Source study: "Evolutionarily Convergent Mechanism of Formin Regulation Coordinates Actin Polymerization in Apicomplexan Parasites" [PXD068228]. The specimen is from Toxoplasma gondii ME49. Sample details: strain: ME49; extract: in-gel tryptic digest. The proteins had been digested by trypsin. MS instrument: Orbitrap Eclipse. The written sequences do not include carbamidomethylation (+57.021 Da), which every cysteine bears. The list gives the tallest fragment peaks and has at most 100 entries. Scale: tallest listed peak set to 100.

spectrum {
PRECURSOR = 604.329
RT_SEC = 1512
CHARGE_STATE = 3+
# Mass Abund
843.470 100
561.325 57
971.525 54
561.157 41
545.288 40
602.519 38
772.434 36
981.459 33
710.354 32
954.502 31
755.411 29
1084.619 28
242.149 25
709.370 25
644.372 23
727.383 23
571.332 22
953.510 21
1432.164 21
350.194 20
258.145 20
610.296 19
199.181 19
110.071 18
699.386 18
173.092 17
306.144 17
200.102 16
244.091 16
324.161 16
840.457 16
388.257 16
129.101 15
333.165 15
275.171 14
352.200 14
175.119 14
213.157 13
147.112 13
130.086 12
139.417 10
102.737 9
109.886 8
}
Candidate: QKDQQVLQAQQQLQK [0.99]
PTMs: none
Monoisotopic mass: 1809.9697 Da
Bonds covered: 8 of 14
From protein: Signal peptidase (TGME49_214090, S8EZH5)
Position in protein: 645-659
Taxon: Toxoplasma gondii
Measured neutral mass: 1809.965 Da
Fragment annotation: 129.10 -> y1-H2O | 130.09 -> y1-NH3 | 147.11 -> y1 | 200.10 -> internal-QA | 242.15 -> internal-LQ | 244.09 -> internal-DQ | 258.15 -> y2-NH3 | 275.17 -> y2 | 306.14 -> b5-NH3²⁺ | 388.26 -> y3 | 610.30 -> b5-H2O | 644.37 -> y5 | 709.37 -> b6-H2O | 710.35 -> b6-NH3 | 727.38 -> b6 | 755.41 -> y6-NH3 | 772.43 -> y6 | 840.46 -> b7 | 843.47 -> y7 | 954.50 -> y8-NH3 | 971.53 -> y8 | 1084.62 -> y9